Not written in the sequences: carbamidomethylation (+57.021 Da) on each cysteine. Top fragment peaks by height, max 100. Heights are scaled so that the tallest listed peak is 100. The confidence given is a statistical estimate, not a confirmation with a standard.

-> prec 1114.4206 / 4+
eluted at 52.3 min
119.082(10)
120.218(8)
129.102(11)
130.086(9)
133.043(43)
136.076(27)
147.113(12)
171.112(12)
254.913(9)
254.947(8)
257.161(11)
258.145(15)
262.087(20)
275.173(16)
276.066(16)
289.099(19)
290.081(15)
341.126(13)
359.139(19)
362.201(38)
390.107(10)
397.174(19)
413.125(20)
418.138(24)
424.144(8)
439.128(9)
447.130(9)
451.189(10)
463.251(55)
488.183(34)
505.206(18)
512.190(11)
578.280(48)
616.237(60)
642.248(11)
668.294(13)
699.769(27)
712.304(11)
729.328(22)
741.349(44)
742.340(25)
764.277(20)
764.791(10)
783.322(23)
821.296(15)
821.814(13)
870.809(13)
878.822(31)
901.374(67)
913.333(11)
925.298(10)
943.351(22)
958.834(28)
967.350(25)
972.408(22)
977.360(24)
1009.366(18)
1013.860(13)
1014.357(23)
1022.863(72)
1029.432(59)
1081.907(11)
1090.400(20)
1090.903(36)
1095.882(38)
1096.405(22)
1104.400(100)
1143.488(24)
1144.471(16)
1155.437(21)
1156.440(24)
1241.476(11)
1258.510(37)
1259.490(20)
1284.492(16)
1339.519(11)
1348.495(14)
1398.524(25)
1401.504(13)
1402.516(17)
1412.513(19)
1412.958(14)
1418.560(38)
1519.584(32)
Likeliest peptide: CDHVRDCPDGADENDCQYPTCEQLTCDNGACYN[+0.9840]TSQK
Confidence: 0.99
Modifications: deamidation on N33 | Calculated monoisotopic mass: 4453.6617 Da | Error: -1.9 ppm | Share of listed intensity explained: 74% | Backbone bonds with an ion: 27 of 36 | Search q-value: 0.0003 | Order taken from the database: C1-D2, P8-D9, G10-A11, P19-L24, T25-C26
Labelled peaks: 1104.400 b18^2+ | 1022.863 b17^2+ | 901.374 y7 | 616.237 internal PTCEQ | 1029.432 y9 | 463.251 y4 | 578.280 y5 | 741.349 y6 | 133.043 a1 | 362.201 y3 | 1095.882 b18-NH3^2+ | 1258.510 y11 | 488.183 internal PTCE | 1519.584 y13 | 878.822 b15^2+ | 958.834 b16^2+ | 699.769 b12^2+ | 136.076 immonium Y | 1398.524 b12 | 1156.440 b9 iso1 | 418.138 internal CEQ | 1143.488 y10 | 783.322 b6 | 1014.357 b17-NH3^2+ | 972.408 y8 | 729.328 internal PTCEQL | 943.351 b7 | 1155.437 b9 | 413.125 b3 | 764.277 b13^2+ | 262.087 internal TC | 359.139 internal PTC | 289.099 internal CQ | 1402.516 y12-NH3 iso1 | 275.173 y2 | 276.066 b2 | 821.296 b14^2+ | 290.081 internal CE | 258.145 y2-NH3 | 1401.504 y12-NH3 | 1013.860 b17-H2O^2+ | 668.294 b5 | 341.126 internal PTC-H2O | 147.113 y1 | 257.161 y2-H2O | 1241.476 y11-NH3 | 642.248 b11^2+ | 512.190 b4 | 129.102 y1-H2O | 451.189 y7^2+ | 390.107 internal NDC | 439.128 internal CYN[+0.9840] | 447.130 internal CDNG | 130.086 y1-NH3

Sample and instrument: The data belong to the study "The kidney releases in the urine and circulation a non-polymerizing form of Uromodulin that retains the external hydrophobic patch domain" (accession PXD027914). The sample derives from Homo sapiens. Proteins were digested with trypsin. Fragmentation was done with HCD.